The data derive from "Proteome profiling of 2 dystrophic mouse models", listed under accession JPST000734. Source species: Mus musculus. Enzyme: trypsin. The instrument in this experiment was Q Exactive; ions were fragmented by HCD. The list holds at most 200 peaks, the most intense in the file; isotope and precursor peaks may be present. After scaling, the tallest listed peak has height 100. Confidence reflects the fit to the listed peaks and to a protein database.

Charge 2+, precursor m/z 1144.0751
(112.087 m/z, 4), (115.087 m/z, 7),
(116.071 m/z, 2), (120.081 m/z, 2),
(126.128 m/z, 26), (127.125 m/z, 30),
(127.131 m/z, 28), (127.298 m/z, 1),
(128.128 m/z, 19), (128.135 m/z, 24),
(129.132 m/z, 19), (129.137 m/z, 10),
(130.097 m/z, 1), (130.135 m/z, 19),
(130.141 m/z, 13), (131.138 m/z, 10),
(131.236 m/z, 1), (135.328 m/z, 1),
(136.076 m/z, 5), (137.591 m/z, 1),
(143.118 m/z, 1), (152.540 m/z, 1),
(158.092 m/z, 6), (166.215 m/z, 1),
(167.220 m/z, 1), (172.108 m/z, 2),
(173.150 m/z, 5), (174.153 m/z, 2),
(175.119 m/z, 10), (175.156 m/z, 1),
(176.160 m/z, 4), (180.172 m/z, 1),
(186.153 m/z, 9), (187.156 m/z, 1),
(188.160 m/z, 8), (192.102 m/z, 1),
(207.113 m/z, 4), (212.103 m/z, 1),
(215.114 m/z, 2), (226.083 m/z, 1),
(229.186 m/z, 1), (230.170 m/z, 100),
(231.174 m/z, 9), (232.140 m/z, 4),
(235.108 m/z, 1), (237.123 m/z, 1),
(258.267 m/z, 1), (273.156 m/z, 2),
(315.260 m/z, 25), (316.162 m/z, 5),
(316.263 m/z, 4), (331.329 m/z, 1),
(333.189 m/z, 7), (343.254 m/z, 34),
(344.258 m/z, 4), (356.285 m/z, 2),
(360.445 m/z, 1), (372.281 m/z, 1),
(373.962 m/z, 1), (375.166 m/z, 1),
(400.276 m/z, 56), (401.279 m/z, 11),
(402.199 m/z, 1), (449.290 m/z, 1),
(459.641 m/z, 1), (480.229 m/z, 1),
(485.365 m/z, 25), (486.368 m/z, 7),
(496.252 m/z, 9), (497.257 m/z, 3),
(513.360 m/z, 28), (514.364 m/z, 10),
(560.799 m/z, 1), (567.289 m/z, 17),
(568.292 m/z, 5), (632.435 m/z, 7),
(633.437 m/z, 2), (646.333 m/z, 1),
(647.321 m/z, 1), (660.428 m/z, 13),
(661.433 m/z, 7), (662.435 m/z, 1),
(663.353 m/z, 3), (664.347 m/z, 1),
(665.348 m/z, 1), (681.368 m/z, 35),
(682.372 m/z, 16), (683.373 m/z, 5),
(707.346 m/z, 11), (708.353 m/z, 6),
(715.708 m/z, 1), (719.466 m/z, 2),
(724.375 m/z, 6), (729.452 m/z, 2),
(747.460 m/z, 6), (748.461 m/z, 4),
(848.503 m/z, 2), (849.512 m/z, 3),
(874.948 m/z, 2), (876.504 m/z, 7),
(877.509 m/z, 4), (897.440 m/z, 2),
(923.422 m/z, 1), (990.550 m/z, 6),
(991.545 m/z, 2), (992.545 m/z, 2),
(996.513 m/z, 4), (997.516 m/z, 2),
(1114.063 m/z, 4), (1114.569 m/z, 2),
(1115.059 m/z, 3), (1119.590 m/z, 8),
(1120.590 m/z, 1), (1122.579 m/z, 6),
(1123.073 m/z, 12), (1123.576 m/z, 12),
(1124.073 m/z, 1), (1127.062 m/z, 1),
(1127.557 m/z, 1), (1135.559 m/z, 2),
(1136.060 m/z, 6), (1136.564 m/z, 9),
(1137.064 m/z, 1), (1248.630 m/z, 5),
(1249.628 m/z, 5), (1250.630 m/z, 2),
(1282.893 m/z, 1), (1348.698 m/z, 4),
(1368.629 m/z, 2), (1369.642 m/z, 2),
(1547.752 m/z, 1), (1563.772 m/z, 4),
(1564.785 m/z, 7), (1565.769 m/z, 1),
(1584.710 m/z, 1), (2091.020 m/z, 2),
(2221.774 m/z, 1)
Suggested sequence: [TMT6plex]-IGIFSENEEVTDR[Deamidated]AYTGR
Probability correct: 80%
Alternative assignments: none close
What each peak is:
| m/z | ion |
|---|---|
| 112.087 | imm R-NH3 |
| 120.081 | imm F |
| 126.128 | tag reporter |
| 127.125 | tag reporter |
| 127.131 | tag reporter |
| 128.128 | tag reporter |
| 128.135 | tag reporter |
| 129.132 | tag reporter |
| 129.137 | tag reporter |
| 130.135 | tag reporter |
| 130.141 | tag reporter |
| 131.138 | tag reporter |
| 136.076 | imm Y |
| 158.092 | y1-NH3 |
| 175.119 | y1 |
| 207.113 | int(FS-CO) |
| 215.114 | y2-NH3 |
| 230.170 | tag ion |
| 231.174 | tag ion 13C |
| 232.140 | y2 |
| 235.108 | int(FS) |
| 315.260 | a1 |
| 316.162 | y3-NH3 |
| 316.263 | a1 13C |
| 333.189 | y3 |
| 343.254 | b1 |
| 344.258 | b1 13C |
| 372.281 | a2 |
| 400.276 | b2 |
| 401.279 | b2 13C |
| 485.365 | a3 |
| 486.368 | a3 13C |
| 496.252 | y4 |
| 497.257 | y4 13C |
| 513.360 | b3 |
| 514.364 | b3 13C |
| 567.289 | y5 |
| 568.292 | y5 13C |
| 632.435 | a4 |
| 633.437 | a4 13C |
| 660.428 | b4 |
| 661.433 | b4 13C |
| 662.435 | b4 13C2 |
| 707.346 | y6-NH3 |
| 708.353 | y6-NH3 13C |
| 719.466 | a5 |
| 724.375 | y6 |
| 729.452 | b5-H2O |
| 747.460 | b5 |
| 748.461 | b5 13C |
| 848.503 | a6 |
| 876.504 | b6 |
| 877.509 | b6 13C |
| 923.422 | y8-NH3 |
| 990.550 | b7 |
| 991.545 | b7 13C |
| 992.545 | b7 13C2 |
| 1119.590 | b8 |
| 1120.590 | b8 13C |
| 1135.559 | precursor-NH3++ |
| 1248.630 | b9 |
| 1249.628 | b9 13C |
| 1250.630 | b9 13C2 |
| 1563.772 | b12 |
| 1564.785 | b12 13C |